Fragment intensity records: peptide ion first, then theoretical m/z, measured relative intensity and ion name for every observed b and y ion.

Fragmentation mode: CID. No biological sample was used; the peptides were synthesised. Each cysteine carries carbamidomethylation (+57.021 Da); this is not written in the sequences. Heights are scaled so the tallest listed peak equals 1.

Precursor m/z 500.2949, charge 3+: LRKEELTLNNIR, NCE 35
175.119	0.06 y1
264.169	0.03 b4^2+
270.192	0.06 b2
288.203	0.06 y2
315.190	0.08 y5^2+
328.690	0.07 b5^2+
365.714	0.05 y6^2+
385.232	0.33 b6^2+
398.287	0.06 b3
402.246	0.26 y3
422.256	0.27 y7^2+
435.756	0.23 b7^2+
492.298	0.28 b8^2+
516.289	1.00 y4
527.330	0.09 b4
549.319	0.08 b9^2+
551.299	0.01 y9^2+
606.341	0.08 b10^2+
615.346	0.04 y10^2+
629.373	0.68 y5
656.373	0.16 b5
662.883	0.07 b11^2+
693.397	0.01 y11^2+
730.421	0.44 y6
769.457	0.24 b6
843.505	0.04 y7
870.504	0.08 b7
972.547	0.01 y8
983.588	0.01 b8
1101.590	0.01 y9
1211.674	0.01 b10

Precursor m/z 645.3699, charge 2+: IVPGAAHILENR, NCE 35
213.160	0.01 b2
289.162	0.01 y2
310.213	0.01 b3
323.687	0.01 b7^2+
367.234	0.01 b4
380.229	0.01 b8^2+
391.219	0.01 y6^2+
418.204	0.01 y3
438.271	0.01 b5
462.257	0.01 y8^2+
490.767	0.01 y9^2+
501.293	0.01 b10^2+
509.308	0.01 b6
531.289	0.02 y4
539.294	1.00 y10^2+
558.314	0.01 b11^2+
588.828	0.02 y11^2+
759.451	0.01 b8
781.432	0.02 y6
852.469	0.01 y7
872.535	0.01 b9
923.506	0.01 y8
980.527	0.01 y9
1001.578	0.01 b10
1077.580	0.06 y10
1115.621	0.01 b11

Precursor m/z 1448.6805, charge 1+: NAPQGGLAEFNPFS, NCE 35
464.214	0.01 y4
525.242	0.01 b6
611.282	0.01 y5
638.326	0.02 b7
709.363	0.03 b8
740.325	0.01 y6
811.362	0.04 y7
838.405	0.07 b9
924.446	0.01 y8
981.468	0.02 y9
985.474	0.17 b10
1038.489	0.08 y10
1099.517	0.35 b11
1166.548	0.01 y11
1196.569	0.03 b12
1263.600	1.00 y12
1334.638	0.08 y13
1343.638	0.19 b13

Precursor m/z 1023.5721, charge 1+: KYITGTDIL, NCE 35
292.166	0.01 b2
360.213	0.01 y3
405.250	0.05 b3
461.261	0.01 y4
506.297	0.10 b4
518.282	0.05 y5
563.319	0.05 b5
619.330	0.11 y6
664.366	0.11 b6
732.414	0.06 y7
779.393	0.58 b7
892.477	1.00 b8
895.477	0.05 y8

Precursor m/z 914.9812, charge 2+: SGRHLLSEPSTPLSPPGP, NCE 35
270.145	0.07 y3
301.162	0.01 b3
367.198	0.82 y4
438.221	0.02 b4
454.230	0.12 y5
489.262	0.09 b9^2+
551.305	0.04 b5
567.314	0.01 y6
583.302	0.02 b11^2+
664.366	0.60 y7
664.389	0.60 b6
688.370	0.03 b13^2+
731.886	0.08 b14^2+
751.421	0.09 b7
765.414	0.05 y8
780.412	0.09 b15^2+
828.939	0.11 b16^2+
842.954	0.05 y16^2+
852.446	0.05 y9
857.450	0.36 b17^2+
871.465	0.09 y17^2+
880.464	1.00 b8
949.499	0.50 y10
977.516	0.02 b9
1064.548	0.05 b10
1078.542	0.09 y11
1165.573	0.56 y12
1165.596	0.56 b11
1262.649	0.01 b12
1278.658	0.04 y13
1375.733	0.23 b13
1391.742	0.01 y14
1462.765	0.71 b14
1528.801	0.01 y15
1559.818	0.01 b15

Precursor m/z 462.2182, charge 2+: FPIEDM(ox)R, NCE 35
175.119	0.01 y1
245.128	0.14 b2
322.154	0.63 y2
340.158	0.10 y5^2+
358.213	0.07 b3
388.684	1.00 y6^2+
437.181	0.08 y3
487.255	0.03 b4
566.224	0.24 y4
602.282	0.66 b5
679.308	0.46 y5
749.317	0.01 b6
776.361	0.08 y6

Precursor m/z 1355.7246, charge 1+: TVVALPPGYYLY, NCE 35
458.229	0.01 y3
484.313	0.01 b5
581.366	0.01 b6
621.292	0.01 y4
678.313	0.01 y5
678.419	0.01 b7
735.440	0.01 b8
775.366	0.02 y6
872.419	1.00 y7
898.503	0.05 b9
985.503	0.07 y8
1056.540	0.02 y9
1061.567	0.06 b10
1155.609	0.02 y10
1174.651	0.11 b11
1254.677	0.01 y11

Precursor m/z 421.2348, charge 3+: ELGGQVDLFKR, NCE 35
152.111	0.01 y2^2+
175.119	0.01 y1
243.134	0.06 b2
282.187	0.07 y4^2+
300.155	0.01 b3
339.700	0.41 y5^2+
357.177	0.01 b4
389.235	0.65 y6^2+
450.282	0.01 y3
453.264	0.27 y7^2+
481.775	0.14 y8^2+
485.235	0.01 b5
510.285	1.00 y9^2+
544.293	0.01 b10^2+
563.366	0.01 y4
678.393	0.01 y5
699.331	0.01 b7
777.462	0.01 y6

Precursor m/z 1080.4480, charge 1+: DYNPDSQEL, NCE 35
389.203	0.01 y3
393.140	0.01 b3
476.235	0.02 y4
490.193	0.01 b4
591.262	0.01 y5
605.220	0.04 b5
688.315	1.00 y6
692.252	0.09 b6
802.358	0.48 y7
820.311	0.40 b7
949.353	0.82 b8
965.421	0.49 y8

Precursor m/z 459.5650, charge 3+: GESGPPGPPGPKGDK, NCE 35
147.113	0.02 y1
160.084	0.01 y3^2+
187.071	0.23 b2
224.132	0.02 y4^2+
262.140	0.01 y2
272.658	0.01 y5^2+
274.103	0.05 b3
301.169	0.01 y6^2+
319.161	0.01 y3
331.125	0.08 b4
349.695	0.12 y7^2+
398.222	0.07 y8^2+
426.732	0.08 y9^2+
428.178	0.05 b5
447.256	0.59 y4
475.259	0.12 y10^2+
523.785	0.71 y11^2+
525.230	0.03 b6
544.309	0.01 y5
552.296	0.52 y12^2+
558.278	0.05 b13^2+
582.252	0.03 b7
595.812	1.00 y13^2+
601.330	0.01 y6
615.791	0.05 b14^2+
660.333	0.01 y14^2+
679.305	0.01 b8
698.383	0.02 y7
776.357	0.01 b9
852.457	0.01 y9
1058.526	0.01 b12
1115.548	0.01 b13